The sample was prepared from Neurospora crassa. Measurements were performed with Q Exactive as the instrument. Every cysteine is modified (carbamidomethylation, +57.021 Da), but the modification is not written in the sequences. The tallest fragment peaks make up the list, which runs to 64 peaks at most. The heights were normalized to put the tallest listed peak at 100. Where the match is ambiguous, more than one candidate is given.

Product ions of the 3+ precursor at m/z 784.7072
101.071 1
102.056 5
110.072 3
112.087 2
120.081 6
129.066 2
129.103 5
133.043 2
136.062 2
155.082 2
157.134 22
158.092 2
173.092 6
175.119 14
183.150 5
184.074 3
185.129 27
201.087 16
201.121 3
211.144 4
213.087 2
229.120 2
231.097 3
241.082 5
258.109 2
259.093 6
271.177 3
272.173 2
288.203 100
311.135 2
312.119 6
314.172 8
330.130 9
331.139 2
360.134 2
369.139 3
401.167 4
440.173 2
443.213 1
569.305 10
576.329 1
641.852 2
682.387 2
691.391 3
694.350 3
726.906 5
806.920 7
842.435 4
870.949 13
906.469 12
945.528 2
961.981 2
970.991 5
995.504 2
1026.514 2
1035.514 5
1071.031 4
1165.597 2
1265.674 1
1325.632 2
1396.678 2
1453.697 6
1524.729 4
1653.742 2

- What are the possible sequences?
  IAEEAGACAVMALERIPS[Phospho]DIR
Certainty: high, 99%

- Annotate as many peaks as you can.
  101.07,internal AG-CO
102.06,E immonium
112.09,R-NH3 immonium
129.07,internal AG
133.04,C(cam) immonium
157.13,a2
158.09,y1-NH3
173.09,internal AE-CO
175.12,y1
183.15,internal IP-CO
185.13,b2
201.09,internal AE
201.12,internal DI-CO
211.14,internal IP
229.12,internal DI
231.10,internal EE-CO
241.08,internal EE-H2O
258.11,internal EAG
259.09,internal EE
271.18,y2-NH3
288.20,y2
312.12,internal AEE-H2O
314.17,b3
330.13,internal AEE
331.14,internal CAV
360.13,internal AGAC
401.17,internal AEEA
443.21,b4
569.31,y5-H3PO4
576.33,y10-H3PO4^2
641.85,y11-H3PO4^2
682.39,y6-H3PO4
691.39,y12-H3PO4^2
726.91,y13-H3PO4^2
806.92,y14-H3PO4^2
842.44,y15-H3PO4^2
870.95,y16-H3PO4^2
906.47,y17-H3PO4^2
970.99,y18-H3PO4^2
1035.51,y19-H3PO4^2
1071.03,y20-H3PO4^2

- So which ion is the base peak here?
  The peak at m/z 288.203 belongs to y2, i.e. the last 2 residues (IR), charge 1+.